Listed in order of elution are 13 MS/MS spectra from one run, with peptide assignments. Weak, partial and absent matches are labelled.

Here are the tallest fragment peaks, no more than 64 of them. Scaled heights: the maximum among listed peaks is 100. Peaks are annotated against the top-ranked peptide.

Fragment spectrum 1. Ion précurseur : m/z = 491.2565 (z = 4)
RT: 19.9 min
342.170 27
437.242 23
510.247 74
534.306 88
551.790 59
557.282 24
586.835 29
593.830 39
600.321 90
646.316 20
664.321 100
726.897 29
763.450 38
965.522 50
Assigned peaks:
| m/z | ion |
|---|---|
| 664.32 | b7+ |
| 600.32 | y10++ |
| 534.31 | y4+ |
| 510.25 | b5+ |
| 551.79 | y9++ |
| 965.52 | y8+ |
| 763.45 | y6+ |
| 726.90 | y13++ |
| 437.24 | y3+ |
| 646.32 | b7-H2O+ |
Peptide candidates:
1) HFGPAPGVPHSN(+0.98)TKPYVR (very likely)

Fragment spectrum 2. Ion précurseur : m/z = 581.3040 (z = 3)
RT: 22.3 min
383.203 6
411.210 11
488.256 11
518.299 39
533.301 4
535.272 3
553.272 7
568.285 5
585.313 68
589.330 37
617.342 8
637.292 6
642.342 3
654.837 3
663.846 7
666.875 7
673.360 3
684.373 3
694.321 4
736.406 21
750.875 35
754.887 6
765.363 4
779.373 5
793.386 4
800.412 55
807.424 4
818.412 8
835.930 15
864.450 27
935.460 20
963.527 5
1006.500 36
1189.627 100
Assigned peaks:
| m/z | ion |
|---|---|
| 1189.63 | y13+ |
| 800.41 | y17++ |
| 518.30 | y6+ |
| 589.33 | y7+ |
| 1006.50 | b11+ |
| 750.88 | y16++ |
| 864.45 | y10+ |
| 736.41 | y8+ |
| 935.46 | b10+ |
| 835.93 | y18++ |
| 553.27 | b6+ |
| 663.85 | y14++ |
| 963.53 | y11+ |
| 568.29 | b12-H2O++ |
| 779.37 | b8+ |
| 807.42 | y9+ |
| 654.84 | y14-H2O++ |
| 535.27 | b6-H2O+ |
Peptide candidates:
1) AAVSSHPEVGAFAGGVSAK (near certain)

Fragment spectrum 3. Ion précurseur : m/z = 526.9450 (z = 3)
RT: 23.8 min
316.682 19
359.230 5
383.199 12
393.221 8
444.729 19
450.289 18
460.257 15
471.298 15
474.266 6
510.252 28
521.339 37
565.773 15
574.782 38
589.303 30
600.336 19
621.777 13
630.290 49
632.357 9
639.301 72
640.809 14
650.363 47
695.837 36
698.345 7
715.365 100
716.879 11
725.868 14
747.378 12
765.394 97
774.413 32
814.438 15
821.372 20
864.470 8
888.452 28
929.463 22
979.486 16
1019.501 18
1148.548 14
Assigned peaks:
| m/z | ion |
|---|---|
| 715.37 | b7+ |
| 765.39 | y6+ |
| 630.29 | b12-NH3++ |
| 650.36 | y5+ |
| 929.46 | b9+ |
| 316.68 | y5-H2O++ |
| 600.34 | b6+ |
| 450.29 | y3+ |
| 979.49 | y8+ |
| 814.44 | b8+ |
| 471.30 | b5+ |
| 725.87 | y13++ |
| 640.81 | y11++ |
| 383.20 | y6++ |
| 747.38 | y6-H2O+ |
| 632.36 | y5-H2O+ |
| 864.47 | y7+ |
| 698.35 | b7-NH3+ |
Peptide candidates:
1) KGLTAEDVN(+0.98)EAFRK (near certain)

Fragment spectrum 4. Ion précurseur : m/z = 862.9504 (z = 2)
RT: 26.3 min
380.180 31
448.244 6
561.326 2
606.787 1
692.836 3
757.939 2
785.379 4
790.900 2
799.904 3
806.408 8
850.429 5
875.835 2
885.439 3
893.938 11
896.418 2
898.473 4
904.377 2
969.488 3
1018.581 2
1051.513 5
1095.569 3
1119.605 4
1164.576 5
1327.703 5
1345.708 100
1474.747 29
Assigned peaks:
| m/z | ion |
|---|---|
| 1345.71 | y12+ |
| 1474.75 | y13+ |
| 806.41 | y14++ |
| 448.24 | y4+ |
| 1164.58 | b10+ |
| 1327.70 | y12-H2O+ |
| 1119.61 | y10+ |
| 561.33 | y5+ |
Peptide candidates:
1) IHEPETGC(+71.04)LLIATEK (long shot)

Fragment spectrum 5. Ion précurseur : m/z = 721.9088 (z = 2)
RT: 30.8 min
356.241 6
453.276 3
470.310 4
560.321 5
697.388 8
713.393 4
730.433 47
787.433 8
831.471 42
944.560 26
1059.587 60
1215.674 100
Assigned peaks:
| m/z | ion |
|---|---|
| 1215.67 | y11+ |
| 1059.59 | y9+ |
| 730.43 | y6+ |
| 831.47 | y7+ |
| 944.56 | y8+ |
| 713.39 | b7+ |
| 470.31 | y4+ |
Peptide candidates:
1) VQGVDITPYPIAR(+14.02) (very likely)

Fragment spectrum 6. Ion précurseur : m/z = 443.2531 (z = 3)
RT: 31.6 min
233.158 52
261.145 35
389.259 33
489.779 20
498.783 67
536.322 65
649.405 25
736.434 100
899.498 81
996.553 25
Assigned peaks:
| m/z | ion |
|---|---|
| 736.43 | y6+ |
| 899.50 | y7+ |
| 498.78 | y8++ |
| 536.32 | y4+ |
| 649.41 | y5+ |
| 996.55 | y8+ |
| 489.78 | y8-H2O++ |
Peptide candidates:
1) LFAPYSIFK(+57.02)GK (likely)
2) LFAPYSIFKGK(+57.02) (long shot)

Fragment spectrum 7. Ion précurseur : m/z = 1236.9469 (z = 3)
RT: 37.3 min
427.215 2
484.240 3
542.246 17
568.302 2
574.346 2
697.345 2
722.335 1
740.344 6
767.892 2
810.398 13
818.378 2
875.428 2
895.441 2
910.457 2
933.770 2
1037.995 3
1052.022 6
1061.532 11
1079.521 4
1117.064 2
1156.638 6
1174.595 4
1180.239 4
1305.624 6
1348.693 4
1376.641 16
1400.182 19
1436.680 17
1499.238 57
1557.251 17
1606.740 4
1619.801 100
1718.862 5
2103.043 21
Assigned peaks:
| m/z | ion |
|---|---|
| 1619.80 | y16+ |
| 1499.24 | y29++ |
| 2103.04 | y21+ |
| 1400.18 | y27++ |
| 542.25 | int. PDTLD |
| 810.40 | y16++ |
| 1061.53 | y10+ |
| 1052.02 | y21++ |
| 1718.86 | y17+ |
| 1348.69 | y13+ |
| 1180.24 | y34+++ |
| 1174.60 | y11+ |
| 484.24 | b5+ |
| 875.43 | y8+ |
| 697.35 | int. PEILDE |
| 574.35 | y5+ |
| 568.30 | int. PEILD |
| 910.46 | b9+ |
Peptide candidates:
1) AVPDTLDPTPEILDEPASEVPSSSSISVDADKMAPK (very likely)

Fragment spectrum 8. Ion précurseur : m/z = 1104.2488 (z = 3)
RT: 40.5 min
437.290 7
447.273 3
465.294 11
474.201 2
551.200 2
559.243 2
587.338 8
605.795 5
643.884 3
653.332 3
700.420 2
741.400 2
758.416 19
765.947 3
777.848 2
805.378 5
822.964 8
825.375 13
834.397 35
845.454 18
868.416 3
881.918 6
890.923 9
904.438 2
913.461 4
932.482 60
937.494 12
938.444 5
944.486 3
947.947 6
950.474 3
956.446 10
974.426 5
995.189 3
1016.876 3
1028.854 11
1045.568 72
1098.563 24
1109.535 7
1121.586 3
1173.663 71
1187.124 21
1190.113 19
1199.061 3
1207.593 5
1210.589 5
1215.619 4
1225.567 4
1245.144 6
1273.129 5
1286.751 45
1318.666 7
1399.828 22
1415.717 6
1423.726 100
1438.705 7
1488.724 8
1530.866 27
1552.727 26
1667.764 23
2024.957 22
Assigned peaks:
| m/z | ion |
|---|---|
| 1423.73 | y26++ |
| 1045.57 | y10+ |
| 1173.66 | y11+ |
| 932.48 | y9+ |
| 1286.75 | y12+ |
| 834.40 | b15++ |
| 1530.87 | y14+ |
| 1552.73 | b14+ |
| 1098.56 | precursor-NH3+++ |
| 1667.76 | b15+ |
| 1399.83 | y13+ |
| 2024.96 | b18+ |
| 1187.12 | y22++ |
| 1190.11 | b21++ |
| 758.42 | y7+ |
| 845.45 | y8+ |
| 825.38 | b15-H2O++ |
| 1028.85 | y28+++ |
| 956.45 | b17++ |
| 890.92 | b16++ |
| 587.34 | y11++ |
| 1109.54 | b10+ |
| 1438.71 | b13+ |
| 881.92 | b16-H2O++ |
| 947.95 | b17-NH3++ |
| 1210.59 | b11+ |
| 605.80 | b11++ |
| 643.88 | y12++ |
| 765.95 | y14++ |
| 653.33 | b12-H2O++ |
| 447.27 | b4-H2O+ |
| 700.42 | y13++ |
| 474.20 | int. PNFN(+0.98) |
| 741.40 | y7-NH3+ |
Peptide candidates:
1) IITHPNFN(+0.98)GNTLDNDIMLIKLSSPATLNSR (likely)
2) IITHPNFNGN(+0.98)TLDNDIMLIKLSSPATLNSR (long shot)
3) IITHPN(+0.98)FNGNTLDNDIMLIKLSSPATLNSR (long shot)

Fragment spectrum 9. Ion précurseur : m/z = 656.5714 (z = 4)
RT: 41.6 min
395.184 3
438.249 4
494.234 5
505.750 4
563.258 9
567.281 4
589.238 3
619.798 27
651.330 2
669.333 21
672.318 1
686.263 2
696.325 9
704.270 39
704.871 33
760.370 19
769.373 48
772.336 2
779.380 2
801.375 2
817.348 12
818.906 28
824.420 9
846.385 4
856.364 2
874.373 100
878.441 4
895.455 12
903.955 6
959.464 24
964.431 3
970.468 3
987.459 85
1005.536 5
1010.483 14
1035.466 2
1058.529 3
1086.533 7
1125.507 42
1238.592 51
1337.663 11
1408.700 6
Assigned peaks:
| m/z | ion |
|---|---|
| 874.37 | b7+ |
| 987.46 | b8+ |
| 1238.59 | y11+ |
| 769.37 | y14++ |
| 1125.51 | y10+ |
| 704.27 | b5+ |
| 818.91 | y15++ |
| 619.80 | y11++ |
| 959.46 | a8+ |
| 669.33 | y12++ |
| 760.37 | y14-H2O++ |
| 1010.48 | y9+ |
| 895.46 | y8+ |
| 817.35 | b6+ |
| 1337.66 | y12+ |
| 563.26 | y10++ |
| 824.42 | y7+ |
| 696.33 | y6+ |
| 1086.53 | b9+ |
| 903.96 | y17++ |
| 1408.70 | y13+ |
| 494.23 | b8++ |
| 846.39 | a7+ |
| 505.75 | y9++ |
| 567.28 | y5+ |
| 878.44 | y8-NH3+ |
| 589.24 | b4+ |
| 1058.53 | a9+ |
| 856.36 | b7-H2O+ |
| 686.26 | b5-H2O+ |
Peptide candidates:
1) C(+57.02)R(+14.02)EEDLGLVEAVLDDAKEEYAGK (toss-up)
2) C(+57.02)RE(+14.02)EDLGLVEAVLDDAKEEYAGK (long shot)
3) C(+57.02)REE(+14.02)DLGLVEAVLDDAKEEYAGK (long shot)

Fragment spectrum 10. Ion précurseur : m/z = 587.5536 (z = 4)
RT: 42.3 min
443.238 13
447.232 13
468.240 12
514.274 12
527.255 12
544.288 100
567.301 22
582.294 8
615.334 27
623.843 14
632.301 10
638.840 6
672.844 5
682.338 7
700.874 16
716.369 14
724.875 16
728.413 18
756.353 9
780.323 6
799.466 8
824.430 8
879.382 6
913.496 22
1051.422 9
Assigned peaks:
| m/z | ion |
|---|---|
| 544.29 | y5+ |
| 615.33 | y6+ |
| 728.41 | y7+ |
| 447.23 | y4+ |
| 527.26 | y5-NH3+ |
| 1051.42 | b10+ |
| 879.38 | b8+ |
| 780.32 | b7+ |
Peptide candidates:
1) TNLNPSEVGDIVVGTVLAPGSQR and an aluminium ion in place of three protons (+23.958 Da), position not fixed by the fragments (toss-up)

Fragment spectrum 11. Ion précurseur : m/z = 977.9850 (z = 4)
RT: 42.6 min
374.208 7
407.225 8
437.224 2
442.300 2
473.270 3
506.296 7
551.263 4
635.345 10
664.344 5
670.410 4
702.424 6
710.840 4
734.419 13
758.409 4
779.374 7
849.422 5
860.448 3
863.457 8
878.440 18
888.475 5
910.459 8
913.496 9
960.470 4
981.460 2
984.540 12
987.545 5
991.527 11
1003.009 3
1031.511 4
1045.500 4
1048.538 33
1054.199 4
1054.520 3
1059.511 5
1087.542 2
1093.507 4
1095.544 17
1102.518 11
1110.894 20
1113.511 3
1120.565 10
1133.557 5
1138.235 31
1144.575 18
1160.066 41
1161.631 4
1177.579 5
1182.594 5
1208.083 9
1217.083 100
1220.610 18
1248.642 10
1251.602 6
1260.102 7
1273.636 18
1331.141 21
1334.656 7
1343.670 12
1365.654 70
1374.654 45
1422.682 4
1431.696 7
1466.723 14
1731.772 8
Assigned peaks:
| m/z | ion |
|---|---|
| 1217.08 | b21++ |
| 1365.65 | b24-H2O++ |
| 1374.65 | b24++ |
| 1160.07 | b20++ |
| 1048.54 | y9+ |
| 1331.14 | b23++ |
| 1144.58 | y10-NH3+ |
| 1273.64 | b22++ |
| 1095.54 | b19++ |
| 1466.72 | b26++ |
| 734.42 | y6+ |
| 984.54 | y9-CH4SO+ |
| 1248.64 | y11+ |
| 635.35 | y5+ |
| 1208.08 | b21-H2O++ |
| 913.50 | y8-CH4SO+ |
| 407.23 | y3+ |
| 910.46 | b15++ |
| 863.46 | y7+ |
| 374.21 | int. PYL |
| 506.30 | y4+ |
| 702.42 | b6+ |
| 987.55 | b9+ |
| 888.48 | b8+ |
| 849.42 | b22+++ |
| 1422.68 | b25-NH3++ |
| 1045.50 | y19++ |
| 1031.51 | y9-NH3+ |
| 1161.63 | y10+ |
| 960.47 | y8-NH3+ |
Peptide candidates:
1) TKPYLVGEVTW(+31.99)LEDRPSGEENLDSLANEVEVLM(+15.99)K (likely)

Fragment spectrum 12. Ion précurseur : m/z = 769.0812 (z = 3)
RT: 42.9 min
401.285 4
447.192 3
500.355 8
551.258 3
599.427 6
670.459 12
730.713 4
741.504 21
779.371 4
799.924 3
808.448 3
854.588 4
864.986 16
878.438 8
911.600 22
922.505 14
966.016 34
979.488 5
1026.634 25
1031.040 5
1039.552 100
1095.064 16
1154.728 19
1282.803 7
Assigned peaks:
| m/z | ion |
|---|---|
| 1039.55 | y18++ |
| 966.02 | y17++ |
| 1026.63 | y10+ |
| 911.60 | y9+ |
| 741.50 | y7+ |
| 1154.73 | y11+ |
| 1095.06 | y19-NH3++ |
| 864.99 | y15++ |
| 922.51 | y16++ |
| 670.46 | y6+ |
| 500.36 | y4+ |
| 1282.80 | y12+ |
| 599.43 | y5+ |
| 1031.04 | y18-NH3++ |
| 854.59 | y8+ |
| 401.29 | y3+ |
| 799.92 | y14-NH3++ |
| 808.45 | y14++ |
| 447.19 | int. DLW(+31.99) |
Peptide candidates:
1) VQFSDLW(+31.99)DQKDGIAAVVLLR (very likely)

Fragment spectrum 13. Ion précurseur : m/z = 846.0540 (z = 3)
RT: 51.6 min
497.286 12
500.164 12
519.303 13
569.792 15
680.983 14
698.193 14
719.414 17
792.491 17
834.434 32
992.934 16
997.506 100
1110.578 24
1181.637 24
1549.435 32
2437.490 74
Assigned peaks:
| m/z | ion |
|---|---|
| 997.51 | y8+ |
| 834.43 | y7+ |
| 1181.64 | y10+ |
| 1110.58 | y9+ |
| 719.41 | y6+ |
| 519.30 | y4+ |
| 500.16 | b5-H2O+ |
Peptide candidates:
1) DDGETVGMESEGFAIYDSLMQLK as its M+1 isotope (very likely)

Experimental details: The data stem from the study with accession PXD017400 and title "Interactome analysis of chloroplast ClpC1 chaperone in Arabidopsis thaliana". Organism(s): Arabidopsis thaliana. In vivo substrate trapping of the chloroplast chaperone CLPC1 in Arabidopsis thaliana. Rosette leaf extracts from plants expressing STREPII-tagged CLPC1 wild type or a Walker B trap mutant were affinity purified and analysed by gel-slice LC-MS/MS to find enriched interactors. Conditions of this sample: material: rosette leaf, StrepTactin affinity eluate. Proteins were subjected to digestion with trypsin. The spectra were recorded on Q Exactive.